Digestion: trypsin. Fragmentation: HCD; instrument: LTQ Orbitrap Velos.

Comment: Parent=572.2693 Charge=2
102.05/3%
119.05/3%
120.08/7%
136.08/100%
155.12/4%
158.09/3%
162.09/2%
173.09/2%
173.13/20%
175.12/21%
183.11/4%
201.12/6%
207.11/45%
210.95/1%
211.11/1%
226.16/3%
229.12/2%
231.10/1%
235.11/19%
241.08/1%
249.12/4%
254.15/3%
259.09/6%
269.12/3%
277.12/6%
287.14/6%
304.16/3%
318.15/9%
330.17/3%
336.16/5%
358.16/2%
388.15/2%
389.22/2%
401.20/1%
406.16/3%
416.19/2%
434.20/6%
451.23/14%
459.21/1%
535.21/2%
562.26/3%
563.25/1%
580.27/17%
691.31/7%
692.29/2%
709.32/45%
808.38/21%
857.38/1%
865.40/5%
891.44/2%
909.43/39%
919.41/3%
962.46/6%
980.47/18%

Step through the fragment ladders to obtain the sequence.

The 2+ precursor at m/z 572.2693 corresponds to a neutral mass of 1142.524 Da.

y ions, from the C-terminus, starting at water plus a proton (19.018):
y1 175.12: +156.10 = R
y2 304.16: +129.04 = E
y3 451.23: +147.07 = F
y4 580.27: +129.04 = E
y5 709.32: +129.05 = E
y6 808.38: +99.06 = V
y7 909.43: +101.05 = T
y8 980.47: +71.04 = A
From the last y ion to the intact peptide (MH+): 163.06 = Y

Start at 1.007 (a proton) and follow the b series from the N-terminus:
b2 235.11: +234.10 = a gap, perhaps A + Y, or F + S, or H + P
b3 336.16: +101.05 = T

Record: peptide YATVEEFER, matched; mass 1142.524 Da, calculated.

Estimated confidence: very high
Assignments: 175.12 -> y1, 304.16 -> y2, 451.23 -> y3, 580.27 -> y4, 709.32 -> y5, 808.38 -> y6, 909.43 -> y7, 980.47 -> y8, 235.11 -> b2, 336.16 -> b3, 158.09 -> y1-NH3, 287.14 -> y2-NH3, 434.20 -> y3-NH3, 562.26 -> y4-H2O, 691.31 -> y5-H2O, 692.29 -> y5-NH3, 962.46 -> y8-H2O, 318.15 -> b3-H2O, 207.11 -> a2, 173.09 -> internal AT, 173.13 -> internal TV-CO, 183.11 -> internal TV-H2O, 201.12 -> internal TV, 211.11 -> internal VE-H2O, 229.12 -> internal VE, 231.10 -> internal EE-CO, 249.12 -> internal EF-CO, 259.09 -> internal EE, 277.12 -> internal EF, 330.17 -> internal TVE, 358.16 -> internal VEE, 401.20 -> internal ATVE, 406.16 -> internal EEF, 459.21 -> internal TVEE, 535.21 -> internal EEFE, 102.05 -> E immonium, 120.08 -> F immonium, 136.08 -> Y immonium